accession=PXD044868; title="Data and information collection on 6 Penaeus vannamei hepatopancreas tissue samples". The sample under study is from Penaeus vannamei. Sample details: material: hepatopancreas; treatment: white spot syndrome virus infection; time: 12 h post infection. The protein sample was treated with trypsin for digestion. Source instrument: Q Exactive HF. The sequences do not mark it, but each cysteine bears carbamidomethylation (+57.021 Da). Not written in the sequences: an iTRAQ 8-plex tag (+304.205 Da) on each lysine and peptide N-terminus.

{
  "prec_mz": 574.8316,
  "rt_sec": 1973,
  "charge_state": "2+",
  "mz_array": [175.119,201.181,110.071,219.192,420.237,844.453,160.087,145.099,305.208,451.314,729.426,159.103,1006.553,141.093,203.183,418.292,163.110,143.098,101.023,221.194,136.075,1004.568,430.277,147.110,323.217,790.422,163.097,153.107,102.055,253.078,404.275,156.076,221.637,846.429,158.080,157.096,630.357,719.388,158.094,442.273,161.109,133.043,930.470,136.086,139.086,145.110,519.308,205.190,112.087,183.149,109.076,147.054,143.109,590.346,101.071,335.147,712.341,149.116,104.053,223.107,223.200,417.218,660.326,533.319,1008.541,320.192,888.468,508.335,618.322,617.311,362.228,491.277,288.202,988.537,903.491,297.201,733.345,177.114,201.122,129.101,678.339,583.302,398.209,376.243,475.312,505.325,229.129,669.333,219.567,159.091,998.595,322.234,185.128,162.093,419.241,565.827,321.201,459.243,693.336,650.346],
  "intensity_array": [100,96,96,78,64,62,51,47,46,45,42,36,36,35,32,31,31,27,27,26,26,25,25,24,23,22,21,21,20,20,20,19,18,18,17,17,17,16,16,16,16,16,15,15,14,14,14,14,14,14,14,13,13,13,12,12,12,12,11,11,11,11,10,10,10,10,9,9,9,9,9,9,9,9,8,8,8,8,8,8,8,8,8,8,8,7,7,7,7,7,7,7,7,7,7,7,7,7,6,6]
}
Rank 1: DVAEALAR 99%
Modified residues: only the fixed ones; Formula: C42[13C]7H85N14[15N]O16; Calculated monoisotopic mass: 1147.6504 Da; Mass error: -1.5 ppm; Cleavages seen: 6 of 7; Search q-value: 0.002; Neutral mass: 1147.649 Da; Order not fixed by the main ion series: L6-A7
What each peak is: 102.055 = E immonium, 112.087 = R-NH3 immonium, 158.094 = y1-NH3, 175.119 = y1, 229.129 = y2-NH3, 420.237 = b1, 430.277 = y4, 519.308 = b2, 565.827 = p-H2O²⁺, 590.346 = b3, 630.357 = y6, 719.388 = b4, 729.426 = y7, 790.422 = b5